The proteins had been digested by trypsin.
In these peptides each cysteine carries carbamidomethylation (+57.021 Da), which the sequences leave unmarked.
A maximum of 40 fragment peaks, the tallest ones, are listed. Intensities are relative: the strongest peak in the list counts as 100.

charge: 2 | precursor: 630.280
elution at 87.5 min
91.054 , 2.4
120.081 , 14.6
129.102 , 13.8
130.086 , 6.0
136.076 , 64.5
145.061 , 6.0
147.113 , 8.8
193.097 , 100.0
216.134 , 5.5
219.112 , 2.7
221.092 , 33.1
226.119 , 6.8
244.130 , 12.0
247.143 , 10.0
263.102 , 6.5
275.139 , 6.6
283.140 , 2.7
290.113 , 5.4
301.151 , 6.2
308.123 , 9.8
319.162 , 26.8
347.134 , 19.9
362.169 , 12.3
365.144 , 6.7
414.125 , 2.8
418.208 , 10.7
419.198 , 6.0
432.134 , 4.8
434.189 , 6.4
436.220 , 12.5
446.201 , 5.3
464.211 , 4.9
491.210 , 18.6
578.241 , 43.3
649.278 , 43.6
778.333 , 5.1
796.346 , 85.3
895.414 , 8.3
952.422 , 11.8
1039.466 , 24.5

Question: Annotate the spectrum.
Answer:
147.11,y1
319.16,y3
434.19,y4
491.21,y5
578.24,y6
649.28,y7
796.35,y8
895.41,y9
1039.47,y11
221.09,b2
308.12,b3
365.14,b4
464.21,b5
129.10,y1-H2O
130.09,y1-NH3
244.13,y2-H2O
301.15,y3-H2O
778.33,y8-H2O
290.11,b3-H2O
347.13,b4-H2O
446.20,b5-H2O
193.10,a2
436.22,a5
145.06,SG internal
219.11,FA internal
247.14,VF internal
120.08,Imm-F
136.08,Imm-Y

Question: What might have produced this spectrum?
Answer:
#1 GYSGVFASGDGDK | high, 99%

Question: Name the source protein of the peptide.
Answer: Aliphatic amidase (amiE, O25067, Helicobacter pylori), residues 282 to 294.

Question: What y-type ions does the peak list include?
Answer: y1, y3, y4, y5, y6, y7, y8, y9 and y11.

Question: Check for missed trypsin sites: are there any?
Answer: Missed sites: 0.

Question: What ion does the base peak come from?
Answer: That peak, m/z 193.097, is a2: the first 2 residues (GY), charge 1+, minus CO.